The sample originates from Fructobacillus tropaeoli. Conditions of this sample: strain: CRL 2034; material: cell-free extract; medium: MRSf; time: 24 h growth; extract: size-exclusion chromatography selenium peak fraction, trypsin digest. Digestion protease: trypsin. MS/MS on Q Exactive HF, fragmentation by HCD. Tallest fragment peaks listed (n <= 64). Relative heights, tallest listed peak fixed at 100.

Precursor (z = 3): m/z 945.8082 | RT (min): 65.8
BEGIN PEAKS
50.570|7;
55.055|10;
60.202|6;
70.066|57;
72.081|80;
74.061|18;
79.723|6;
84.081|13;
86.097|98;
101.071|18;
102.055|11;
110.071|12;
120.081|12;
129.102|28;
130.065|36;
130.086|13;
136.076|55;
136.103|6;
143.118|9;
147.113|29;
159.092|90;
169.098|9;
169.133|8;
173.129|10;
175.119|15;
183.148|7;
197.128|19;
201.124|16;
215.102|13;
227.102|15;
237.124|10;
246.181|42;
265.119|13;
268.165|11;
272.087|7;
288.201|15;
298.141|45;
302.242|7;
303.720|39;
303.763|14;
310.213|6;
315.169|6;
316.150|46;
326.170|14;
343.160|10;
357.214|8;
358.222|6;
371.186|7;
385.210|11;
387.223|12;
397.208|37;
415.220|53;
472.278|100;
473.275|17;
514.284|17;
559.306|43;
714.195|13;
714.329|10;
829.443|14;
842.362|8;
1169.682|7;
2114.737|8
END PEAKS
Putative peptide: VDTVVGLDGAVSDSAWTYAVGNVSPEVK (90%)
Molecular formula: C125H195N31O44; Mass error: +1.9 ppm; Share of listed intensity explained: 74%; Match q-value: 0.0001; Source protein: Methionine aminopeptidase (map, A0A3F3GYI9); Protein's organism: Fructobacillus tropaeoli; Neutral mass: 2834.403 Da; Stretches of unproven order: V1-D2, G6-V20, G21-V23, P25-E26
Marked peaks:
472.28,y4
86.10,Imm-L/I
159.09,Imm-W
72.08,Imm-V
70.07,Imm-P
136.08,Imm-Y
415.22,b4
316.15,b3
298.14,b3-H2O
559.31,y5
246.18,y2
397.21,b4-H2O
147.11,y1
129.10,y1-H2O
74.06,y1++
514.28,b5
201.12,internal TV
227.10,internal PE
326.17,internal PEV
829.44,y8
84.08,Imm-K-NH3
215.10,b2
130.09,y1-NH3
265.12,internal TY
387.22,a4
385.21,internal VGLD
102.06,Imm-E
237.12,internal TY-CO
343.16,internal GLDG
173.13,internal TV-CO
357.21,y3-H2O
315.17,internal GAVS